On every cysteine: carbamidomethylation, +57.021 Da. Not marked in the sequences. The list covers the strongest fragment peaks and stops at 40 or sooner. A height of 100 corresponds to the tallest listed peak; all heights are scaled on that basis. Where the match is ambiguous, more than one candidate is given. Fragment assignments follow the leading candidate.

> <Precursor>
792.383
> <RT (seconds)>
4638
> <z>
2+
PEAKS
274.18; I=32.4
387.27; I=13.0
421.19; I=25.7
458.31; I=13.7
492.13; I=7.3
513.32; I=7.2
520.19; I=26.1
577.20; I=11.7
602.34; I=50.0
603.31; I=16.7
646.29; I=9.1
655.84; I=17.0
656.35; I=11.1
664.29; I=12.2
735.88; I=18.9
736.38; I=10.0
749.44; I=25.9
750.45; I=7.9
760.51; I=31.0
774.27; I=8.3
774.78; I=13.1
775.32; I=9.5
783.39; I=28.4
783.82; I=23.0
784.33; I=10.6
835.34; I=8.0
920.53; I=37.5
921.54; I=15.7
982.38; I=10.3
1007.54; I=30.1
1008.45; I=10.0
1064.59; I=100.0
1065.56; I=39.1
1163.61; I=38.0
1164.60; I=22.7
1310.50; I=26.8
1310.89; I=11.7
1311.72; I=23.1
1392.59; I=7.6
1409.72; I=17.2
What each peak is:
m/z 1064.59: y_11
m/z 602.34: y_6
m/z 1065.56: y_11 isotope
m/z 1163.61: y_12
m/z 920.53: y_9
m/z 274.18: y_2
m/z 1007.54: y_10
m/z 783.39: p-H2O++
m/z 1310.50: b_13
m/z 520.19: b_4
m/z 749.44: y_7
m/z 421.19: b_3
m/z 1164.60: y_12 isotope
m/z 735.88: y_14++
m/z 1409.72: b_14
m/z 655.84: y_13++
m/z 603.31: y_6 isotope
m/z 921.54: y_9 isotope
m/z 458.31: y_4
m/z 387.27: y_3
m/z 664.29: b_6
m/z 577.20: b_5
m/z 982.38: b_9
m/z 1008.45: y_10 isotope
m/z 646.29: b_6-H2O
m/z 835.34: b_8
m/z 750.45: y_7 isotope
m/z 1392.59: b_14-NH3
m/z 492.13: a_4
Proposed sequence: ICM[Oxidation]VGSGNFGSALVR, confident, 99%
Matched intensity: 81% | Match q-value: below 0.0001 | Neutral mass: 1582.751 Da | Order taken from the database: G7-N8, G10-S11

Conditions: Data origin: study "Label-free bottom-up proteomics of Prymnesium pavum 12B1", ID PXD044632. The sample comes from Prymnesium parvum. Enzymatic digestion was performed using trypsin. How were the spectra acquired? On Orbitrap Fusion, using CID. Expect fragment mass errors of up to 0.5 m/z.